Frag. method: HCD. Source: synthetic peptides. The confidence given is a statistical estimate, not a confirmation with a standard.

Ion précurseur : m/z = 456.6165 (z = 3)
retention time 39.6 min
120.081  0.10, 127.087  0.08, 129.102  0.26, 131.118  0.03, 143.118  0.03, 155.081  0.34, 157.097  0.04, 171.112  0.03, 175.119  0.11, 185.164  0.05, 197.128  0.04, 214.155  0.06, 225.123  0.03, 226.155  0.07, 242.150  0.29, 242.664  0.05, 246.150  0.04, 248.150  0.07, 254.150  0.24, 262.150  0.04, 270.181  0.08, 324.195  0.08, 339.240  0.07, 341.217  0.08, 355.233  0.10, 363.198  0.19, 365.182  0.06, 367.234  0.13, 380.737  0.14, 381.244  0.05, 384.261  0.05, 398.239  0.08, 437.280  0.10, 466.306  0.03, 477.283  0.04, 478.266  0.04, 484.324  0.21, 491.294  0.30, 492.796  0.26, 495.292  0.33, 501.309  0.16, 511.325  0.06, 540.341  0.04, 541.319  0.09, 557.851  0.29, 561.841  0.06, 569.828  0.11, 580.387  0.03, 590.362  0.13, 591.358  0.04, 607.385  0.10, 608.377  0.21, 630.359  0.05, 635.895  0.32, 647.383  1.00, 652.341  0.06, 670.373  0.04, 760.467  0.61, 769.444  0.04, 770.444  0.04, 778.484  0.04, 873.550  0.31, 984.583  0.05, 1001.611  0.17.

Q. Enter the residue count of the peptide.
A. Peptide length = 13 residues.

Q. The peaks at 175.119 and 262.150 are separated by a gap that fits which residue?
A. The separation is 87.031, consistent with serine (S) at residue mass 87.032.

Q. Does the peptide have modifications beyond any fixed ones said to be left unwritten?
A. No modifications to list.

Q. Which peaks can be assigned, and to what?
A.
  175.119 y1+ +R
  262.150 y2+ +S
  363.198 y3+ +T
  491.294 y4+ +K
  246.150 y4++
  590.362 y5+ +V
  647.383 y6+ +G
  324.195 y6++
  760.467 y7+ +L
  380.737 y7++
  873.550 y8+ +I
  437.280 y8++
  1001.611 y9+ +Q
  501.309 y9++
  557.851 y10++ +I
  607.385 y11++ +V
  635.895 y12++ +G
  155.081 b2+ +PG
  254.150 b3+ +V
  367.234 b4+ +I
  495.292 b5+ +Q
  608.377 b6+ +I
  778.484 b8+ +LG
  630.359 y6-NH3+
  984.583 y9-NH3+
  492.796 y9-NH3++
  477.283 b5-H2O+
  478.266 b5-NH3+
  127.087 a2+
  226.155 a3+
  339.240 a4+
  129.102 internal GV-CO
  143.118 internal LG-CO
  157.097 internal GV
  171.112 internal LG
  214.155 internal IQ-CO
  242.150 internal IQ
  270.181 internal GVI
  341.217 internal VIQ
  355.233 internal IQI
  398.239 internal GVIQ

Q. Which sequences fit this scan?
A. {"PGVIQILGVKTSR": 0.99}

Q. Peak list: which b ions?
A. b2, b3, b4, b5, b6 and b8.

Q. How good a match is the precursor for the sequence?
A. The error is -1.4 ppm, given a calculated m/z of 456.6172.